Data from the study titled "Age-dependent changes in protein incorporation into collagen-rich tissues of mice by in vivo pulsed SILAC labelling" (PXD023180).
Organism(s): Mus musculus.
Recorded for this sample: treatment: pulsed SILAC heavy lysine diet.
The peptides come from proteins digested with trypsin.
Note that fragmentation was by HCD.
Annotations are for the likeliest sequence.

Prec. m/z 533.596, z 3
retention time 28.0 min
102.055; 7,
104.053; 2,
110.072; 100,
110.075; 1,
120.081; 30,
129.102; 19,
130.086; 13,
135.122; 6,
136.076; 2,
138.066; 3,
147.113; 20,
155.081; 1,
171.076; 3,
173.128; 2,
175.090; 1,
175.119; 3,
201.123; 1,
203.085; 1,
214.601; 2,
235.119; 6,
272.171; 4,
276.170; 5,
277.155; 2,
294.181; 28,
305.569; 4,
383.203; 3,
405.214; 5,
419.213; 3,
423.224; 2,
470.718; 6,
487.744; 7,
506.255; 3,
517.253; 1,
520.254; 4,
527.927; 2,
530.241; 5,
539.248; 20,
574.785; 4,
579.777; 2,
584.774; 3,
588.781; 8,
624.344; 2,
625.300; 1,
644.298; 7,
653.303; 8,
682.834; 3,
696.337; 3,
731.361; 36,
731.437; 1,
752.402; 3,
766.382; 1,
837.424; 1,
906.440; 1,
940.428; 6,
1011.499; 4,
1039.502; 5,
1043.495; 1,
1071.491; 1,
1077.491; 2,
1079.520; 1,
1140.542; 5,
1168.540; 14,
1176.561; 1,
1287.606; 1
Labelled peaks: y_1 +K = 147.11, y_2 +F = 294.18, y_3 +E = 423.22, y_5 +CV = 625.30, y_6 +A = 696.34, y_11 = 1079.52, y_13^2+ +ER = 682.83, y_14^2+ +P = 731.36, b_2 +HP = 235.12, b_10^2+ = 487.74, b_11 +C = 1077.49, b_11^2+ = 539.25, b_12 +V = 1176.56, b_12^2+ = 588.78, b_13^2+ +E = 653.30, y_1-18 = 129.10, y_1-17 = 130.09, y_2-18 = 276.17, y_2-17 = 277.16, y_3-18 = 405.21, b_11-18^2+ = 530.24, b_12-18^2+ = 579.78, b_13-18^2+ = 644.30, PG internal = 155.08, CV-28 internal = 175.09, CV internal = 203.09, PER internal = 383.20, imm E = 102.06, imm H = 110.07, imm F = 120.08
Rank 1: HPERPGASAACVEFK, probability 99%
Chemical formula: C69H107N21O21S; Calculated mass: 1597.7671 Da; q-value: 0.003; Protein: Cartilage intermediate layer protein 2 (Cilp2, D3Z7H8); Taxon: Mus musculus; Order taken from the database: E3-R4, P5-A9